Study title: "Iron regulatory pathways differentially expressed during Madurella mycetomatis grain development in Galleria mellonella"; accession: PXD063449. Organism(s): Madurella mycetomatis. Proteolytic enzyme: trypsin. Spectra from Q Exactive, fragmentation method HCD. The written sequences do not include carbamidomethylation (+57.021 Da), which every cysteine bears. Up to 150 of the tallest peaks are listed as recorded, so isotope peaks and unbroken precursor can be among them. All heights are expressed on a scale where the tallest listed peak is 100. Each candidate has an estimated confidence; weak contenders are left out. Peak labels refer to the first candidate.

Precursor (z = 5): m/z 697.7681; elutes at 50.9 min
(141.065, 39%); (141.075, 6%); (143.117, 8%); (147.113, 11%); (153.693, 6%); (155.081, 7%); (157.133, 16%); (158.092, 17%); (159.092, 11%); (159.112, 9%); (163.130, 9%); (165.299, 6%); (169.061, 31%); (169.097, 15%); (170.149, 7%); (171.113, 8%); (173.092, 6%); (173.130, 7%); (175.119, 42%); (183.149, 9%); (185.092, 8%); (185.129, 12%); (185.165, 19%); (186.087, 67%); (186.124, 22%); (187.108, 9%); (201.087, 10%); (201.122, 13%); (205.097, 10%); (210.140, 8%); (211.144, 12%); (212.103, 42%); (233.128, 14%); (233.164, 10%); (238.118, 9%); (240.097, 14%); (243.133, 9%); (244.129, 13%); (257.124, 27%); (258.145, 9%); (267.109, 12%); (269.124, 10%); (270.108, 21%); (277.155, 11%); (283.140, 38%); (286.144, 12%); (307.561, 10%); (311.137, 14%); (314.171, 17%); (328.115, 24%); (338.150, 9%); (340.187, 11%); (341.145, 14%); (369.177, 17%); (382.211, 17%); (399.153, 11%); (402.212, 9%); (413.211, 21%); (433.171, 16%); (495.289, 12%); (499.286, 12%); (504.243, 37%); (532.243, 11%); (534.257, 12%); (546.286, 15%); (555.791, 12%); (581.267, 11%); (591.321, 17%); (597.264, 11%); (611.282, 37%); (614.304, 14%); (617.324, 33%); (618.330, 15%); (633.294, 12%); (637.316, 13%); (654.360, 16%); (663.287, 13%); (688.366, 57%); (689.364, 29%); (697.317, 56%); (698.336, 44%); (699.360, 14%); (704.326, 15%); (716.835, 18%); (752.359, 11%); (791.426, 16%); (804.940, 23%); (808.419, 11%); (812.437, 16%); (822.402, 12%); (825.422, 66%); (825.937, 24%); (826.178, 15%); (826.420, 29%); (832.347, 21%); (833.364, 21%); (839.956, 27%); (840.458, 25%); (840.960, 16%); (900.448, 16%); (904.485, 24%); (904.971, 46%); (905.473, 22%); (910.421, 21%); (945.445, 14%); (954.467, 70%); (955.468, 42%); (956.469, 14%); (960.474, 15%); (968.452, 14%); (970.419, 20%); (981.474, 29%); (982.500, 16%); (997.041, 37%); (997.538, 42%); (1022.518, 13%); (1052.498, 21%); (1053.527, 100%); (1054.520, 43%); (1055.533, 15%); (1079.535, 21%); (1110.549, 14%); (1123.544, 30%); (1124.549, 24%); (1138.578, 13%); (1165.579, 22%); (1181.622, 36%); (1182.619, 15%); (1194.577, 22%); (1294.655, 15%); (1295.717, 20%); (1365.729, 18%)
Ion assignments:
mz,ion
158.09,a2
169.06,b2-NH3
175.12,y1
186.09,b2
240.10,b3-NH3
244.13,int AAT
257.12,b3
311.14,b4-NH3
314.17,int EAL
328.12,int PDD
399.15,int PDDA
413.21,y7²⁺
546.29,y4
591.32,y10²⁺
611.28,b7-H2O
617.32,y5
618.33,y5 M+1
688.37,y6
689.36,y6 M+1
825.42,y7
826.42,y7 M+1
839.96,y15²⁺
840.46,y15²⁺ M+1
840.96,y15²⁺ M+2
904.49,y16²⁺
954.47,y8
955.47,y8 M+1
956.47,y8 M+2
997.04,y18²⁺
997.54,y18²⁺ M+1
1053.53,y9
1138.58,y32³⁺
1181.62,y10
1182.62,y10 M+1
1365.73,y12
Best candidate: ANAAATERPVPDDAIGKEALEALKVEHAAEIER
Estimated probability: 0.90
Modifications: none | Chemical formula: C149H246N44O52 | Monoisotopic mass: 3483.7958 Da | Precursor mass error: +2.4 ppm | Intensity explained: 41% | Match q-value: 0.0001 | Organism: Madurella mycetomatis | Precursor neutral mass: 3483.804 Da | Stretches of unproven order: A4-I15, G16-K17, A19-E21, A22-L23, E30-E32